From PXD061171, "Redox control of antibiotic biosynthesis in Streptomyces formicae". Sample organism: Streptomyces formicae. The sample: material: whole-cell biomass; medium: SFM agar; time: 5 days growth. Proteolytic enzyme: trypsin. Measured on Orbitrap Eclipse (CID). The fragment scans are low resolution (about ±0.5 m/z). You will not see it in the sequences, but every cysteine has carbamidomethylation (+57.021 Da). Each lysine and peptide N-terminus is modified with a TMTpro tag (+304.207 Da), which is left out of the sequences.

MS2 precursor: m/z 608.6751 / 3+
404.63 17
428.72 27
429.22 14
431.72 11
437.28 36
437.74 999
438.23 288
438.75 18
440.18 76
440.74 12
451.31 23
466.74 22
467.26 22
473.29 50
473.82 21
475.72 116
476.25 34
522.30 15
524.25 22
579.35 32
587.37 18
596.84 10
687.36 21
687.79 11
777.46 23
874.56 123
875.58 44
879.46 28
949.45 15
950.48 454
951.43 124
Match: SSASNGAAPPTGAK
Chance of being right: 0.90
Modifications: only the fixed ones | Precursor error: +0.0 ppm | Share of listed intensity explained: 78% | Bonds covered: 5 of 13 | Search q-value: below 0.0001 | Taxon: Streptomyces formicae
Interpreted peaks: 437.74 y6++ | 440.18 b7++ | 466.74 b8-H2O++ | 473.29 y7++ | 475.72 b8++ | 524.25 b9++ | 579.35 y3 | 687.36 b13++ | 777.46 y5 | 874.56 y6 | 875.58 y6 isotope | 879.46 b7 | 950.48 b8 | 951.43 b8 isotope